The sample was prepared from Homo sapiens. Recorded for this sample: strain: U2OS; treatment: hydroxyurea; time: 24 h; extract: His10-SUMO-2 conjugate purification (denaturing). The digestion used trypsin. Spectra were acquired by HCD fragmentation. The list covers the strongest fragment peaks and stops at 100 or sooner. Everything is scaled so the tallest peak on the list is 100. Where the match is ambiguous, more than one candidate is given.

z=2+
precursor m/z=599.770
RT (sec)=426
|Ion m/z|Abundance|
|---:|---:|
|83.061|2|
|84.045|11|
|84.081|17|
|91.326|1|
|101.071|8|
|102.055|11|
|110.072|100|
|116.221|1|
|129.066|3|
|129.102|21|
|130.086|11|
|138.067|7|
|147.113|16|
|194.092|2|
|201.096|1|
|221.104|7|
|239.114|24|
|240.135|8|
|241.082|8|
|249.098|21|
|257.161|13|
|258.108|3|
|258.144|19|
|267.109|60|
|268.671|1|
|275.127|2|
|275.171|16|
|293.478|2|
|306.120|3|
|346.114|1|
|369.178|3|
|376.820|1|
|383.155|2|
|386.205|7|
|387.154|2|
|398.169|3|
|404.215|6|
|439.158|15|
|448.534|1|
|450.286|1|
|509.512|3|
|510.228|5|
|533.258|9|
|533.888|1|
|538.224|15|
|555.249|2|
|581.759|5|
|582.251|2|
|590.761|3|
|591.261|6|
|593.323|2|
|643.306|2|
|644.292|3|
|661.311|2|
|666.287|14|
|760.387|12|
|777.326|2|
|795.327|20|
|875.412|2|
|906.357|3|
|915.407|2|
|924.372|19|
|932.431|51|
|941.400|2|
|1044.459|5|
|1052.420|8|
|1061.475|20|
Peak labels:
84.045  immonium E-H2O
84.081  immonium K-NH3
101.071  immonium Q
102.055  immonium E
110.072  immonium H
129.102  y1-H2O
130.086  y1-NH3
147.113  y1
239.114  a2
249.098  b2-H2O
257.161  y2-H2O
258.108  QE internal
258.144  y2-NH3
267.109  b2
275.171  y2
306.120  b3-H2O
386.205  y3-H2O
387.154  QEE internal
398.169  b7++
404.215  y3
439.158  b4
510.228  a5
533.258  y4
538.224  b5
590.761  precursor-H2O++
591.261  precursor-NH3++
643.306  y5-H2O
644.292  y5-NH3
661.311  y5
666.287  b6
760.387  y6
777.326  b7-H2O
795.327  b7
875.412  y7
906.357  b8-H2O
915.407  y8-NH3
924.372  b8
932.431  y8
1044.459  y9-NH3
1052.420  b9
1061.475  y9
Rank 1: HEGDVQEEQK, probability 99%
Modified residues: none; Elemental formula: C48H75N15O21; Intensity explained: 89%; Bonds covered: 9 of 9; Neutral mass: 1197.525 Da